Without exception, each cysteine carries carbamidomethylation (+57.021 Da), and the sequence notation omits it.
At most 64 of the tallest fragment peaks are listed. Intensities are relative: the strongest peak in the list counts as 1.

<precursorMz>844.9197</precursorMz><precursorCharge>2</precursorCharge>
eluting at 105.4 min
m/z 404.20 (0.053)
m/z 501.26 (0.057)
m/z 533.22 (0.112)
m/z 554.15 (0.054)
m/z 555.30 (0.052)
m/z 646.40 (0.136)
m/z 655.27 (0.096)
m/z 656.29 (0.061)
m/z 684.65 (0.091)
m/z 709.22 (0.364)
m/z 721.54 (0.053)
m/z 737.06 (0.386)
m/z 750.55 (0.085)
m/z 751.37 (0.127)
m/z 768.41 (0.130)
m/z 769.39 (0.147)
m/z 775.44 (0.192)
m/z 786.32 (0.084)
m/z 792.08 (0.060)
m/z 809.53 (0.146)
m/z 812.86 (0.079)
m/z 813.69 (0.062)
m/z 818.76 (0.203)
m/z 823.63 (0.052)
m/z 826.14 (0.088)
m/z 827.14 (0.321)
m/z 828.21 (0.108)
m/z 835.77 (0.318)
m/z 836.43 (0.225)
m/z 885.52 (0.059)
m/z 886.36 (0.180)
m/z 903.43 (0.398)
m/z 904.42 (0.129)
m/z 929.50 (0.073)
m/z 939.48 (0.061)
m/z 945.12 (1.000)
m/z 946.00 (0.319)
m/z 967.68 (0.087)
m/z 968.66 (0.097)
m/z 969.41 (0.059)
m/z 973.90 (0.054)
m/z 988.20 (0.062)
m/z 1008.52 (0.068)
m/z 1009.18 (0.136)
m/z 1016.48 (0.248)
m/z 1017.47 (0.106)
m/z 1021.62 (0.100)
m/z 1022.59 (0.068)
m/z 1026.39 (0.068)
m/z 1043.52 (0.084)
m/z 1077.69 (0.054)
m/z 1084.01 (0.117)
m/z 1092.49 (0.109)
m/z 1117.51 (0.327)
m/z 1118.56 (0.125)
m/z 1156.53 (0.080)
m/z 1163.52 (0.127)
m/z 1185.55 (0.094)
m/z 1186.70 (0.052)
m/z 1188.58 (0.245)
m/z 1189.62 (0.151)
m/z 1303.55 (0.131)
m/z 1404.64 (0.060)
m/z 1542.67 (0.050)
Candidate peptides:
- LGNTDATIQEIEDAAK - 99%
Modified residues: none | Elemental formula: C70H117N19O29 | Explained intensity: 42% | Backbone bonds with an ion: 11 of 15 | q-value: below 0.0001 | Order not fixed by the main ion series: L1-N3, D13-A15
Peak annotations:
m/z 404.20 (0.053) (y(4))
m/z 501.26 (0.057) (b(5))
m/z 533.22 (0.112) (y(5))
m/z 554.15 (0.054) (b(6)-H2O)
m/z 555.30 (0.052) (?)
m/z 646.40 (0.136) (y(6))
m/z 655.27 (0.096) (b(7)-H2O)
m/z 656.29 (0.061) (?)
m/z 684.65 (0.091) (?)
m/z 709.22 (0.364) (?)
m/z 721.54 (0.053) (?)
m/z 737.06 (0.386) (?)
m/z 750.55 (0.085) (?)
m/z 751.37 (0.127) (?)
m/z 768.41 (0.130) (b(8)-H2O)
m/z 769.39 (0.147) (b(8)-NH3)
m/z 775.44 (0.192) (y(7))
m/z 786.32 (0.084) (b(8))
m/z 792.08 (0.060) (?)
m/z 809.53 (0.146) (?)
m/z 812.86 (0.079) (?)
m/z 813.69 (0.062) (?)
m/z 818.76 (0.203) (?)
m/z 823.63 (0.052) (?)
m/z 826.14 (0.088) (?)
m/z 827.14 (0.321) (?)
m/z 828.21 (0.108) (?)
m/z 835.77 (0.318) (precursor-H2O++)
m/z 836.43 (0.225) (?)
m/z 885.52 (0.059) (y(8)-H2O)
m/z 886.36 (0.180) (y(8)-NH3)
m/z 903.43 (0.398) (y(8))
m/z 904.42 (0.129) (y(8) M+1)
m/z 929.50 (0.073) (?)
m/z 939.48 (0.061) (?)
m/z 945.12 (1.000) (?)
m/z 946.00 (0.319) (?)
m/z 967.68 (0.087) (?)
m/z 968.66 (0.097) (?)
m/z 969.41 (0.059) (?)
m/z 973.90 (0.054) (?)
m/z 988.20 (0.062) (?)
m/z 1008.52 (0.068) (?)
m/z 1009.18 (0.136) (?)
m/z 1016.48 (0.248) (y(9))
m/z 1017.47 (0.106) (y(9) M+1)
m/z 1021.62 (0.100) (?)
m/z 1022.59 (0.068) (?)
m/z 1026.39 (0.068) (b(10)-NH3)
m/z 1043.52 (0.084) (b(10))
m/z 1077.69 (0.054) (?)
m/z 1084.01 (0.117) (?)
m/z 1092.49 (0.109) (?)
m/z 1117.51 (0.327) (y(10))
m/z 1118.56 (0.125) (y(10) M+1)
m/z 1156.53 (0.080) (b(11))
m/z 1163.52 (0.127) (?)
m/z 1185.55 (0.094) (?)
m/z 1186.70 (0.052) (?)
m/z 1188.58 (0.245) (y(11))
m/z 1189.62 (0.151) (y(11) M+1)
m/z 1303.55 (0.131) (y(12))
m/z 1404.64 (0.060) (y(13))
m/z 1542.67 (0.050) (b(15))

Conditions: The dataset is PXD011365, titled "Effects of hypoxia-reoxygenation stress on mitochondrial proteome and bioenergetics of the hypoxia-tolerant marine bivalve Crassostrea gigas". Organism of origin: Magallana gigas. The sample: material: gill mitochondria; extract: phosphoprotein-enriched mitochondrial proteins. The enzyme used for digestion was trypsin. Fragmentation technique: CID. Fragments were measured at unit resolution, so match them within 0.5 m/z.